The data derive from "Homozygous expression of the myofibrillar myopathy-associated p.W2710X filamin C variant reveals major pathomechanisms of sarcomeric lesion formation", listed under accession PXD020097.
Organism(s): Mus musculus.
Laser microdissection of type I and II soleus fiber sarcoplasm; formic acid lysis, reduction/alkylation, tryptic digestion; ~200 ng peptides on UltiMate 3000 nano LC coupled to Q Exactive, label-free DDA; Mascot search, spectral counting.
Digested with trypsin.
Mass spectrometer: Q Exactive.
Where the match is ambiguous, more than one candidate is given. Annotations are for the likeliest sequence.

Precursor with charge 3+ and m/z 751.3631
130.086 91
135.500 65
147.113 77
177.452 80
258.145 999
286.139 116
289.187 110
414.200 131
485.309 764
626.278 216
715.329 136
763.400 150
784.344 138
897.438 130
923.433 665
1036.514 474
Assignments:
y1 147.113
y3 289.187
y5 485.309
y7 763.400
y8 923.433
y9 1036.514
b2 286.139
b3 414.200
b6 715.329
y1-NH3 130.086
b5-H2O 626.278
b7-H2O 784.344
b8-H2O 897.438
a2 258.145
Sequence: [Carbamidomethyl]-DLQTEASLDSVLC[Carbamidomethyl]YDPVAAK
ID confidence: less likely
Measured neutral mass: 2251.067 Da